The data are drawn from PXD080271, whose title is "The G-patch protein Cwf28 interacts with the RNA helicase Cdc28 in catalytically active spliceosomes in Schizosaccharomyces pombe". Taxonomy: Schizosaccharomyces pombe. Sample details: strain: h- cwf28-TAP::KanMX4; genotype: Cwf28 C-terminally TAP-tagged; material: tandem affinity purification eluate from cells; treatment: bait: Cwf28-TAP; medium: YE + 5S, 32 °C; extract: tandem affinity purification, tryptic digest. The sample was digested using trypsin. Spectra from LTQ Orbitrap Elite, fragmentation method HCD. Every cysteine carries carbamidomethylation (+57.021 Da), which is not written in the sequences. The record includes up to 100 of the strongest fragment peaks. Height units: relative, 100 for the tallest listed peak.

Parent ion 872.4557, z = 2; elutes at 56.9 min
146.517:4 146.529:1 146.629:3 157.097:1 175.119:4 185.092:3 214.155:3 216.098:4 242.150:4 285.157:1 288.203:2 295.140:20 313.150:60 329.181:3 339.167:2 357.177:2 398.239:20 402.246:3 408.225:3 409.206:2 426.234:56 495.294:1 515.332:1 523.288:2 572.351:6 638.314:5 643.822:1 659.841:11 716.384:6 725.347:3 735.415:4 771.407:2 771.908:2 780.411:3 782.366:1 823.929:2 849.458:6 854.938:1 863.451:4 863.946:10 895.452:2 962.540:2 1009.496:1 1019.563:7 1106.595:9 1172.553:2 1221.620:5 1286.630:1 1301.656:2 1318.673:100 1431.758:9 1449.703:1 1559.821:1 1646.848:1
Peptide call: PSQLPDSGLNYGLNIR
Confidence: 99%
Modified residues: none | Theoretical neutral mass: 1742.8951 Da | Explained intensity: 96% | Protein: Pre-mRNA-splicing factor cwf28 (cwf28, O43031) | Taxon: Schizosaccharomyces pombe | Measured neutral mass: 1742.897 Da | Stretches of unproven order: none
Annotation: 157.097 [a(2)], 175.119 [y(1)], 185.092 [b(2)], 214.155 [internal-QL-CO], 216.098 [internal-SQ], 242.150 [internal-QL], 285.157 [a(3)], 288.203 [y(2)], 295.140 [b(3)-H2O], 313.150 [b(3)], 329.181 [internal-SQL], 398.239 [a(4)], 402.246 [y(3)], 408.225 [b(4)-H2O], 409.206 [b(4)-NH3], 426.234 [b(4)], 495.294 [a(5)], 515.332 [y(4)], 523.288 [b(5)], 572.351 [y(5)], 638.314 [b(6)], 659.841 [y(12)++], 716.384 [y(13)++], 725.347 [b(7)], 735.415 [y(6)], 771.407 [y(14)-H2O++], 771.908 [y(14)-H2O++ isotope], 780.411 [y(14)++], 782.366 [b(8)], 823.929 [y(15)++], 849.458 [y(7)], 863.451 [parent-H2O++], 863.946 [parent-NH3++], 895.452 [b(9)], 962.540 [y(8)], 1009.496 [b(10)], 1019.563 [y(9)], 1106.595 [y(10)], 1172.553 [b(11)], 1221.620 [y(11)], 1301.656 [y(12)-NH3], 1318.673 [y(12)], 1431.758 [y(13)], 1559.821 [y(14)], 1646.848 [y(15)]